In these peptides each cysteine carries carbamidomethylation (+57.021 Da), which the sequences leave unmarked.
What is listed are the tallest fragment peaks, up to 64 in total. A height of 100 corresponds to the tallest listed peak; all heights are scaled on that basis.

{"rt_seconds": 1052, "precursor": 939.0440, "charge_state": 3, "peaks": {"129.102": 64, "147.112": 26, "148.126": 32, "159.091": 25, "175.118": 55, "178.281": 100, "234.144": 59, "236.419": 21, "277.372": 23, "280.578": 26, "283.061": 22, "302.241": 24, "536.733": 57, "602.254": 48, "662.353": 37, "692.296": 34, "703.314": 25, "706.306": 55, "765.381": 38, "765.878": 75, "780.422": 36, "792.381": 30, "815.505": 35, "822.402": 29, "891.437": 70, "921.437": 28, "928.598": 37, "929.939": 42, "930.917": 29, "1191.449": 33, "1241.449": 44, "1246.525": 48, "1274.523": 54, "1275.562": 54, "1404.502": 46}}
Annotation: 147.112 (y1 +K), 234.144 (y2 +S), 1241.449 (y10), 536.733 (b8++), 602.254 (b9++ +M), 706.306 (b11++ +AH), 1191.449 (b18++), 129.102 (y1-H2O), 159.091 (imm(W))
Likeliest peptide: FRQHMENEMAHYACDCWDAESK
Match probability: 90%
Also possible: none
Modifications: only the fixed ones | Calculated mass: 2814.1043 Da | Protein: Glycine--tRNA ligase (Gars1, Q9CZD3) | Organism: Mus musculus | Order not fixed by the main ion series: F1-E8, A10-H11, A13-D18, A19-E20

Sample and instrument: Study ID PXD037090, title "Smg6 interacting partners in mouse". Species of origin: Mus musculus. Digestion protease: trypsin. Spectra from LTQ Orbitrap Elite, fragmentation method HCD.